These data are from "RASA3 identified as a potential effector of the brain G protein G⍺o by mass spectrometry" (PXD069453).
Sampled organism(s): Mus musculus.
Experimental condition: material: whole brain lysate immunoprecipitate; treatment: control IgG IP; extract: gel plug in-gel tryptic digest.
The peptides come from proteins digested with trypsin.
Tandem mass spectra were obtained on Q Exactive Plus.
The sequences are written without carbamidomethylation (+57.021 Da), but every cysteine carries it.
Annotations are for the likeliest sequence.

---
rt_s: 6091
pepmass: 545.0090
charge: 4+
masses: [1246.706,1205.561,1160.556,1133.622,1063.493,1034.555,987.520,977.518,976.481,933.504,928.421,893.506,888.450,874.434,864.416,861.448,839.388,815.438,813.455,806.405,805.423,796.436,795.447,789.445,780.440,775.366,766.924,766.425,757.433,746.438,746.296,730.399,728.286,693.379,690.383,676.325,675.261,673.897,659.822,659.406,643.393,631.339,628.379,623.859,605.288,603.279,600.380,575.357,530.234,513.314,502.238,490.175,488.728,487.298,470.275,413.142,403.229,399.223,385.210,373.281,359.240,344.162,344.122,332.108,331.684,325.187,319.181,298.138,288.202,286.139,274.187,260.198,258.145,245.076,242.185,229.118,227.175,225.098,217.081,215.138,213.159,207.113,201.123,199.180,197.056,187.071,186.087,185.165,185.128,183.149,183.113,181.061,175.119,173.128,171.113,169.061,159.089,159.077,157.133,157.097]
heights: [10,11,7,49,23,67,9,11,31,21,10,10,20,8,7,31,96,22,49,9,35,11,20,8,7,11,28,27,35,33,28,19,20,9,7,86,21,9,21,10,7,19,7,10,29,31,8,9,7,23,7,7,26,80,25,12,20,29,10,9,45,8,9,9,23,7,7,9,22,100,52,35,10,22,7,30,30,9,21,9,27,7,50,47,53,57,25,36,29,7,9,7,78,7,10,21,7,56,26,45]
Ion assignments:
175.119,y1
274.187,y2
403.229,y3
605.288,y5
676.325,y6
839.388,y7
488.728,y8 2+
1205.561,y11
603.279,y11 2+
659.822,y12 2+
159.077,b2
490.175,b5
675.261,b7
746.296,b8
728.286,b8-H2O
332.108,internal-DES
Shortlist:
* SADESGQALLAASHYASDEVR 0.99
Modified residues: none
Molecular formula: C90H141N27O36
Precursor mass error: +1.7 ppm
Explained intensity: 25%
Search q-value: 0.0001
Protein's organism: Mus musculus
Observed mass: 2176.007 Da
Order taken from the database: S1-A2, D3-S5, G6-Q7, A11-S13, S17-D18